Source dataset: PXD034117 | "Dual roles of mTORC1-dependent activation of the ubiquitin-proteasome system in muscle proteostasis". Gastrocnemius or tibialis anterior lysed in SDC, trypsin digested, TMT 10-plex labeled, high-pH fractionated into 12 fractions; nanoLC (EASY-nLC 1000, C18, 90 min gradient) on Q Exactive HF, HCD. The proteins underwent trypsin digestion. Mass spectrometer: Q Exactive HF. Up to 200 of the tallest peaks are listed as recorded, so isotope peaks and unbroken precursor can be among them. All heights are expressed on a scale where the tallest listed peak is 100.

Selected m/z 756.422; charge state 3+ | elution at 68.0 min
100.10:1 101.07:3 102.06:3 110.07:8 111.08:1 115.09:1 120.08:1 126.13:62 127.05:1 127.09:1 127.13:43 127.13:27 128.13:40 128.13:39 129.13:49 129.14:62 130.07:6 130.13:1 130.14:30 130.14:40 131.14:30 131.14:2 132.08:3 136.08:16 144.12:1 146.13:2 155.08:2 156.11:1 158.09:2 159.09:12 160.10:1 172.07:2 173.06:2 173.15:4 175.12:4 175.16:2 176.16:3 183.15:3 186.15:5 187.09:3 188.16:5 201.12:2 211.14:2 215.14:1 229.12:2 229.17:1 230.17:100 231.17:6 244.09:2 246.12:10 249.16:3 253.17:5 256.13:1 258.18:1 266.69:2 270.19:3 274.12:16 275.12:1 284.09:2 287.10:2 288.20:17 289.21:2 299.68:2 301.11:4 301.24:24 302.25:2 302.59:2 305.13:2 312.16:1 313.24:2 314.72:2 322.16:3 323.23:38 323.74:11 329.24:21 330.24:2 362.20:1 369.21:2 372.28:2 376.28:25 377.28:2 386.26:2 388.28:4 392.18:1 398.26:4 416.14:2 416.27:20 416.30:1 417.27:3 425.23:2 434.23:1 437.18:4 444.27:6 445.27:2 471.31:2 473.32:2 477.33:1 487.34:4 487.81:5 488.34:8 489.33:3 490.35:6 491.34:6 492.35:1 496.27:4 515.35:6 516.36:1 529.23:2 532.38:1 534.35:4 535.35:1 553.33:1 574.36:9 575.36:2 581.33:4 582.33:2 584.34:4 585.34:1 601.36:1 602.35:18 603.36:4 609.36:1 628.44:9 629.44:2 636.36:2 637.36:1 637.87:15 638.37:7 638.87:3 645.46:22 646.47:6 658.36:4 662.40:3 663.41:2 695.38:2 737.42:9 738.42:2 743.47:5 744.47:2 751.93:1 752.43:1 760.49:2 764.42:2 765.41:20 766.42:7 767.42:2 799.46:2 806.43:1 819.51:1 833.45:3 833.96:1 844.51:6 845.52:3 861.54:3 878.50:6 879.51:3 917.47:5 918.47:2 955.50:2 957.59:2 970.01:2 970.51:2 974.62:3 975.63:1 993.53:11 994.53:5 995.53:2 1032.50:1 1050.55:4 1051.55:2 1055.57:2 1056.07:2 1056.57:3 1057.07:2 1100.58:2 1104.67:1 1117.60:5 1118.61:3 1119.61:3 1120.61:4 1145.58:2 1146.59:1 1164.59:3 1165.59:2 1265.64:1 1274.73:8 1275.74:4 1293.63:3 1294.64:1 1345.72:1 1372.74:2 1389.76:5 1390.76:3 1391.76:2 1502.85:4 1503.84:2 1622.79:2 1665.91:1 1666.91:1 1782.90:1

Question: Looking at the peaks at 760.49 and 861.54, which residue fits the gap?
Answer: Spacing 101.05 -> threonine (T), residue mass 101.05.

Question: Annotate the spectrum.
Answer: y1 +K[TMT6plex] (376.28), y2 +R (532.38), y2^2 (266.69), y3 +L (645.46), y3^2 (323.23), y4 +D (760.49), y5 +T (861.54), y6 +I (974.62), y6^2 (487.81), y8^2 +NE (609.36), y9 +G (1274.73), y9^2 (637.87), y10 +D (1389.76), y10^2 (695.38), y11 +L (1502.85), y11^2 (751.93), y12 +Y (1665.91), y12^2 (833.45), y14^2 +SW (970.01), b1 +[TMT6plex]-V (329.24), b2 +S (416.27), b3 +W (602.35), b4 +Y (765.41), b5 +L (878.50), b6 +D (993.53), b7 +G (1050.55), b8 +N (1164.59), b9 +E (1293.63), b12 +ITD (1622.79), y2-17 (515.35), y2-17^2 (258.18), y3-17 (628.44), y3-17^2 (314.72), y4-17 (743.47), y5-17 (844.51), y6-17 (957.59), y10-17 (1372.74), b2-18 (398.26), b3-18 (584.34), a1 (301.24), a2 (388.28), a3 (574.36), a4 (737.42), a9 (1265.64), GN internal (172.07), DG internal (173.06), LD-28 internal (201.12), IT internal (215.14), LD internal (229.12), NE internal (244.09), SW-28 internal (246.12), LR internal (270.19), SW internal (274.12), DGN internal (287.10), GNE internal (301.11), YLD internal (392.18), DGNE internal (416.14), SWY internal (437.18), E immonium (102.06), Y immonium (136.08), W immonium (159.09), cleaved tag (230.17), tag reporter (126.13), tag reporter (127.13), tag reporter (127.13), tag reporter (128.13), tag reporter (128.13), tag reporter (129.13), tag reporter (129.14), tag reporter (130.13), tag reporter (130.14), tag reporter (130.14), tag reporter (131.14), tag reporter (131.14), W immonium isotope (160.10), cleaved tag isotope (231.17), SW internal isotope (275.12), a1 isotope (302.25), y3^2 isotope (323.74), b1 isotope (330.24), y1 isotope (377.28), b2 isotope (417.27), y2-17 isotope (516.36), a3 isotope (575.36), b3-18 isotope (585.34), b3 isotope (603.36), y3-17 isotope (629.44), y9^2 isotope (638.37), y9^2 2nd isotope (638.87), y3 isotope (646.47), a4 isotope (738.42), y4-17 isotope (744.47), y11^2 isotope (752.43), b4 isotope (766.42), b4 2nd isotope (767.42), y12^2 isotope (833.96), y5-17 isotope (845.52), b5 isotope (879.51), y14^2 isotope (970.51), y6 isotope (975.63), b6 isotope (994.53), b6 2nd isotope (995.53), b7 isotope (1051.55), b8 isotope (1165.59), y9 isotope (1275.74), b9 isotope (1294.64), y10 isotope (1390.76), y10 2nd isotope (1391.76), y11 isotope (1503.84), y12 isotope (1666.91)

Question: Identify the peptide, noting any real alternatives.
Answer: [TMT6plex]-VSWYLDGNEITDLRK[TMT6plex]
Probability correct: 99%
Could also be: none found

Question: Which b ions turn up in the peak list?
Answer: b1, b2, b3, b4, b5, b6, b7, b8, b9 and b12.

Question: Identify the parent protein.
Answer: Titin (Ttn, A2ASS6), residues 5781 to 5795.

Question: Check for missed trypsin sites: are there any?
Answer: 1, C-terminal to R14.

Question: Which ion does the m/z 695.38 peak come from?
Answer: What appears at m/z 695.38 is y10^2, namely the last 10 residues (DGNEITDLRK), charge 2+.